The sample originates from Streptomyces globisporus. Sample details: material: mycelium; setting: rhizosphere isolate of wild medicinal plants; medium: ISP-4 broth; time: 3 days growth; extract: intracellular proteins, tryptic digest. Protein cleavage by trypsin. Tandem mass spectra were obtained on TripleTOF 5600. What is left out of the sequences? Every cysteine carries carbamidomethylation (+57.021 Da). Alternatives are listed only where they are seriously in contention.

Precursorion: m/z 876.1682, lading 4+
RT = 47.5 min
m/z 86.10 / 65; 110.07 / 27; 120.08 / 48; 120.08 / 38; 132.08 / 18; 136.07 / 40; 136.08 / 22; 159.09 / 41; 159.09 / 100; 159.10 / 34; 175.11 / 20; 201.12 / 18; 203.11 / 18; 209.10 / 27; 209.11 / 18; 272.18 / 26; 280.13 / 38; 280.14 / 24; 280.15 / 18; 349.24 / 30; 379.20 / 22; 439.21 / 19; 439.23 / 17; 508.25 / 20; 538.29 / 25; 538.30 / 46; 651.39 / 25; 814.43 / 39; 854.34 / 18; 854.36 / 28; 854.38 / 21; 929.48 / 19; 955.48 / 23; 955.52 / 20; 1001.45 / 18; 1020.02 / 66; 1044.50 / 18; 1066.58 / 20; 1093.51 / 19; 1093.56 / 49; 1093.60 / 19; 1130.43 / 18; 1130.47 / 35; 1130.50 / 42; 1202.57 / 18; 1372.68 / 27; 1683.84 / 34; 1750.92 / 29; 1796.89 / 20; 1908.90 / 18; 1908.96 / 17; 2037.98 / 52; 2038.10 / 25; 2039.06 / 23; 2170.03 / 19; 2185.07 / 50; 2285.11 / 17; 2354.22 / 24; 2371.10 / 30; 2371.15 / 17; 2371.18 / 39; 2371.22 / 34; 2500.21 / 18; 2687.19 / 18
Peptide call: AHAVESSDGFEWFELLRPVEGTDDYLVYTR
Assignment confidence: confident
Other contenders: none found
Formula: C159H229N39O51 | Theoretical neutral mass: 3500.6525 Da | Share of listed intensity explained: 41% | Residues the ladder does not order: A1-H2, V4-E5, S6-G9, E14-L15, R17-E20, G21-T22, D24-Y25, Y28-R30
Peaks accounted for: 86.10 (imm L/I); 120.08 (imm F); 136.07 (imm Y); 159.09 (imm W); 209.10 (b2+); 280.14 (b3+); 439.23 (y3+); 508.25 (b5+); 538.30 (y4+); 651.39 (y5+); 854.36 (b9+); 929.48 (y7+); 1001.45 (b10+); 1020.02 (y17++); 1044.50 (y8+); 1093.56 (y18++); 1130.47 (b11+); 1202.57 (y10+); 1683.84 (y14+); 1796.89 (y15+); 2039.06 (y17+); 2354.22 (y19-H2O+)